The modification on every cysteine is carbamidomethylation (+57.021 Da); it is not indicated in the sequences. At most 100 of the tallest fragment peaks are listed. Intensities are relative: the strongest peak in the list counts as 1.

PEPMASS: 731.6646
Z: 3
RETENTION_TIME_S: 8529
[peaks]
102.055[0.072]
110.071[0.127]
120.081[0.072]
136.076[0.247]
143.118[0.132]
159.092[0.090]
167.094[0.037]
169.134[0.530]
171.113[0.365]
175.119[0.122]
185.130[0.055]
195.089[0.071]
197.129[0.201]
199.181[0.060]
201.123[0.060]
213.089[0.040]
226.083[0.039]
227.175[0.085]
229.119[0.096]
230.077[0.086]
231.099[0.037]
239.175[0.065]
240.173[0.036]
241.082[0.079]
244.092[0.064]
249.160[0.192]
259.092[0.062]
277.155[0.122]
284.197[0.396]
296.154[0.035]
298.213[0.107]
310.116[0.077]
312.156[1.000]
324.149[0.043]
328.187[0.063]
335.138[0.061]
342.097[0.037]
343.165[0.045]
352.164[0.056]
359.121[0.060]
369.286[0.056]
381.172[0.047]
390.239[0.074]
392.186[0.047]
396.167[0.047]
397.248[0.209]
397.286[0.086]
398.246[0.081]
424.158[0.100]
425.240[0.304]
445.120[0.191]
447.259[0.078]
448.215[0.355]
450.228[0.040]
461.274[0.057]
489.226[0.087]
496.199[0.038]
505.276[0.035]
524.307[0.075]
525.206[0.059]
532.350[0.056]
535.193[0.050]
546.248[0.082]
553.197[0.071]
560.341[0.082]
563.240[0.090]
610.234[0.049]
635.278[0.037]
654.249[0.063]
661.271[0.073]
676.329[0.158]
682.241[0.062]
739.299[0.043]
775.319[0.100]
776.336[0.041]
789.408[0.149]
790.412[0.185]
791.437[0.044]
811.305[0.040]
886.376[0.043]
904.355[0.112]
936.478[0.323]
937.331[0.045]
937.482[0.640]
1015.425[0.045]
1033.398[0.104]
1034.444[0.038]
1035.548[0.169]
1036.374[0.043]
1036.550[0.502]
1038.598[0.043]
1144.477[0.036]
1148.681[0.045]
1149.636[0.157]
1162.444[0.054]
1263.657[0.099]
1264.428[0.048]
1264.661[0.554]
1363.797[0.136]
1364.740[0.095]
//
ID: VALLYLDNEEEENDGHWF (high)
PTMs: none
Molecular formula: C99H137N23O34
Theoretical neutral mass: 2191.9698 Da
Precursor mass error: +1.0 ppm
Matched intensity: 20%
Backbone bonds with an ion: 12 of 17
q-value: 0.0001
Protein: Synemin (SYNM, O15061)
Organism: Homo sapiens
Order taken from the database: V1-A2, L6-E9, W17-F18
Ions assigned: [(284.197, "b3+"), (171.113, "b2+"), (136.076, "immonium Y"), (143.118, "a2+"), (110.071, "immonium H"), (904.355, "y7+"), (1033.398, "y8+"), (775.319, "y6+"), (159.092, "immonium W"), (489.226, "y3+"), (397.286, "b4+"), (546.248, "y4+"), (560.341, "b5+"), (661.271, "y5+"), (120.081, "immonium F"), (102.055, "immonium E"), (532.350, "a5+"), (369.286, "a4+"), (352.164, "y2+"), (1162.444, "y9+")]

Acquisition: The sample material stems from Homo sapiens. The sample: material: umbilical artery; treatment: native (not decellularized). Proteins were proteolysed with trypsin. Mass spectrometer: LTQ. Fragmentation method: HCD.